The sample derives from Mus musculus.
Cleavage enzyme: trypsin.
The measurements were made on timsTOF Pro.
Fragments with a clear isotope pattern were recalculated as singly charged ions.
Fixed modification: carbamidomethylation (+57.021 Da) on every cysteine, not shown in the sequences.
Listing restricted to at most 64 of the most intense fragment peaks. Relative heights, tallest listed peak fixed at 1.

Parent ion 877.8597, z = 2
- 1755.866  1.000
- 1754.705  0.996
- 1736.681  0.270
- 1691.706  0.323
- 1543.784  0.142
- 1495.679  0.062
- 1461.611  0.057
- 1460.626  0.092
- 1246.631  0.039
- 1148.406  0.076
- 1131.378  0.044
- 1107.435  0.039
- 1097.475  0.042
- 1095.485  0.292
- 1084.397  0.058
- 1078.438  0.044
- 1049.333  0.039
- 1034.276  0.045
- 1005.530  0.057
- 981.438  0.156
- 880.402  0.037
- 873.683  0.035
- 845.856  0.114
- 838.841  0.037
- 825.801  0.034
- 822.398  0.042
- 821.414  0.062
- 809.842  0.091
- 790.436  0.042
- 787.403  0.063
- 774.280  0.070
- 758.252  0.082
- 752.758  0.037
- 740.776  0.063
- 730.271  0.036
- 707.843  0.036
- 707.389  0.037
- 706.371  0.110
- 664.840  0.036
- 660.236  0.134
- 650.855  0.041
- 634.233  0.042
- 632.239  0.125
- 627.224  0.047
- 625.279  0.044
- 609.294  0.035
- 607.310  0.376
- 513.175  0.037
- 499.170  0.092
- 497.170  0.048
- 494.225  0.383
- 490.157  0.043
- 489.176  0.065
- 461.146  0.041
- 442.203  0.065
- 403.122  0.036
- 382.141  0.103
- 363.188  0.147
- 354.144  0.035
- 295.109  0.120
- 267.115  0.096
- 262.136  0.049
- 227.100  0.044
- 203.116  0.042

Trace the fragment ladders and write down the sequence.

Precursor at m/z 877.8597 and 2+, hence neutral mass 1753.705 Da.

The y ladder begins at 19.018 (water plus a proton) and is read from the C-terminus:
y2 262.136: +243.118 = perhaps D + K, or G + W, or R + S (order unknown)
y3 363.188: +101.052 = T
y4 494.225: +131.037 = M
y5 607.310: +113.085 = L/I
y6 706.371: +99.061 = V
y7 821.414: +115.043 = D
y8 981.438: +160.024 = C(+57.02)
y9 1095.485: +114.047 = N
y? 1460.626: +365.141 = a gap (residues unknown)
Gap from the last y ion to MH+: 294.09 = perhaps F + M(+15.99), or M + Y, or M(+15.99) + M(+15.99) (order unknown)

Beginning at a proton (1.007), read the b ions from the N-terminus:
b2 295.109: +294.102 = perhaps F + M(+15.99), or M + Y (order unknown)
b3 382.141: +87.032 = S
b4 497.170: +115.029 = D
b5 660.236: +163.066 = Y
b6 774.280: +114.044 = N
b8 1049.333: +275.053 = perhaps C(+57.02) + D (order unknown)
b9 1148.406: +99.073 = V

Result: {294.102}SDYNCDVLMT{243.118}, incomplete where a mass is shown. L stands for leucine or isoleucine, which have the same mass.

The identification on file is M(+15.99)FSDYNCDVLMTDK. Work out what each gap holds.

294.102 Da is M(+15.99)F, whose residues add up to 294.104.
243.118 Da is DK, whose residues add up to 243.122.
Total: 1753.700 Da calculated, 1753.705 Da from the precursor.

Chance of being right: 99%
Peak identities: y2 at 262.136, a2 at 267.115, b2 at 295.109, a3 at 354.144, y3 at 363.188, b3 at 382.141, internal-NCDV at 489.176, y4 at 494.225, b4 at 497.170, y5 at 607.310, a5 at 632.239, b5 at 660.236, y6 at 706.371, b6 at 774.280, y7 at 821.414, parent-64^2 at 845.856, y8 at 981.438, b8 at 1049.333, y9-17 at 1078.438, b9-64 at 1084.397, y9 at 1095.485, b9-17 at 1131.378, b9 at 1148.406, y12 at 1460.626, parent at 1754.705